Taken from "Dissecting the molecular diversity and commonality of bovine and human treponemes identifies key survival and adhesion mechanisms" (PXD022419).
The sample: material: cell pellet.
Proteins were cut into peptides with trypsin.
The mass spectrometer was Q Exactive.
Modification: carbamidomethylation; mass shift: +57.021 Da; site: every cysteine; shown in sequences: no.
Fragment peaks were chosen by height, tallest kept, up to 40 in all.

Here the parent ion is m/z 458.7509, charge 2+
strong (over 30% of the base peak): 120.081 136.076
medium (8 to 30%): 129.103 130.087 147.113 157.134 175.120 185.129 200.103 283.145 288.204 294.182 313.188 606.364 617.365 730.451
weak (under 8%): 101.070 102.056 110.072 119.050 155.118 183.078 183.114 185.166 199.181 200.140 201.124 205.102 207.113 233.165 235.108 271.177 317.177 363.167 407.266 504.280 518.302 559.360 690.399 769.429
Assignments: 147.113: y1, 294.182: y2, 407.266: y3, 606.364: y5, 769.429: y6, 129.103: y1-H2O, 130.087: y1-NH3, 518.302: y4-NH3, 283.145: a2, 200.103: AQ internal, 207.113: YA-CO internal, 235.108: YA internal, 313.188: AQL internal, 363.167: YAQ internal, 101.070: imm Q, 120.081: imm F, 136.076: imm Y
Ranking:
  FYAQLFK, 99%
Mods: none | Error: +2.0 ppm | Matched intensity: 67% | Bond coverage: 5 of 6 | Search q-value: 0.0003 | Protein: Universal bacterial protein YeaZ (HMPREF9195_00154, A0AA87NU27) | Order not shown by the fragments: A3-Q4